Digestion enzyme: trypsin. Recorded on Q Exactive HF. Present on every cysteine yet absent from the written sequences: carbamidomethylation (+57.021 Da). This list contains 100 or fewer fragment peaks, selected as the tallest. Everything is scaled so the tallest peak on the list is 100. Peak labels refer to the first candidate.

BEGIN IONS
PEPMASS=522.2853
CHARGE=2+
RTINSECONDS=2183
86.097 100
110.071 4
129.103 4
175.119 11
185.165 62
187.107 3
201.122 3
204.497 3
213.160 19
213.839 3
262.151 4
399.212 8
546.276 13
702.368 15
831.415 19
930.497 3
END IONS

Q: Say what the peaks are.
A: 175.119 (y1) | 262.151 (y2) | 399.212 (y3) | 546.276 (y4) | 702.368 (y6) | 831.415 (y7) | 930.497 (y8) | 213.160 (b2) | 185.165 (a2) | 86.097 (L/I immonium) | 110.071 (H immonium)

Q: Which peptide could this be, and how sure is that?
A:
* IVEGVFHSR (confident)

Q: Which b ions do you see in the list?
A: b2.

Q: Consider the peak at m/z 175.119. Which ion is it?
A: m/z 175.119, ion y1, the last residue (R), charge 1+.

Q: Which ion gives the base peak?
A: For m/z 86.097, the assignment is L/I immonium: the immonium ion of leucine or isoleucine.

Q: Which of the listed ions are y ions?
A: y1, y2, y3, y4, y6, y7 and y8.